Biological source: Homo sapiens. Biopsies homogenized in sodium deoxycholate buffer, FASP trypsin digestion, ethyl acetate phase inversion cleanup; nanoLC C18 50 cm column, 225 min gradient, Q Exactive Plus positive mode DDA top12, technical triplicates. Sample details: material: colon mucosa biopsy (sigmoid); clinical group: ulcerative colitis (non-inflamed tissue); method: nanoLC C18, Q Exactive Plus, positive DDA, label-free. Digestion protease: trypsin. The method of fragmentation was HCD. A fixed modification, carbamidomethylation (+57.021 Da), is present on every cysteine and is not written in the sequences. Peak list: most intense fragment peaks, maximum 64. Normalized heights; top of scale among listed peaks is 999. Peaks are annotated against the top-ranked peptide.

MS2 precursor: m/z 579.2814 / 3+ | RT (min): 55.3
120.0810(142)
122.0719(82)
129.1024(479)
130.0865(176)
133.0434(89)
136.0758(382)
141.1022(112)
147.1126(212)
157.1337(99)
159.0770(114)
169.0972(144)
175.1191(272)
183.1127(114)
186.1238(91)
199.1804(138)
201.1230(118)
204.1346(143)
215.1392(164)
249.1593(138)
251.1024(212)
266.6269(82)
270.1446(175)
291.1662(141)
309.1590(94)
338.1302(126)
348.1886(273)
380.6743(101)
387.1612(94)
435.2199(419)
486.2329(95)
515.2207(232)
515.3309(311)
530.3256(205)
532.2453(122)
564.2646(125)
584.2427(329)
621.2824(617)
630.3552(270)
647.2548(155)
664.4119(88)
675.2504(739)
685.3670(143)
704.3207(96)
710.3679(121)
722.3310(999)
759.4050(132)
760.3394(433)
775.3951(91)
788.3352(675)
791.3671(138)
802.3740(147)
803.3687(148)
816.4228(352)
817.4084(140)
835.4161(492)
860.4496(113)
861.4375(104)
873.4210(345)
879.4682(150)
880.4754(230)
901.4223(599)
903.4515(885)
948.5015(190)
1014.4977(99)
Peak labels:
m/z 147.1126: y1
m/z 204.1346: y2
m/z 291.1662: y3
m/z 348.1886: y4
m/z 435.2199: y5
m/z 564.2646: y6
m/z 621.2824: y7
m/z 722.3310: y8
m/z 835.4161: y9
m/z 948.5015: y10
m/z 387.1612: b3
m/z 515.2207: b4
m/z 675.2504: b5
m/z 338.1302: b5++
m/z 788.3352: b6
m/z 901.4223: b7
m/z 1014.4977: b8
m/z 129.1024: y1-H2O
m/z 130.0865: y1-NH3
m/z 186.1238: y2-H2O
m/z 704.3207: y8-H2O
m/z 817.4084: y9-H2O
m/z 647.2548: a5
m/z 760.3394: a6
m/z 873.4210: a7
m/z 159.0770: internal TG
m/z 215.1392: internal IT
m/z 133.0434: imm. C(cam)
Suggested sequence: DRDQCILITGESGSGK
Conf.: 0.99
Theoretical neutral mass: 1734.8207 Da | Intensity explained: 56% | Backbone bonds with an ion: 13 of 15 | Observed mass: 1734.822 Da | Stretches of unproven order: D1-D3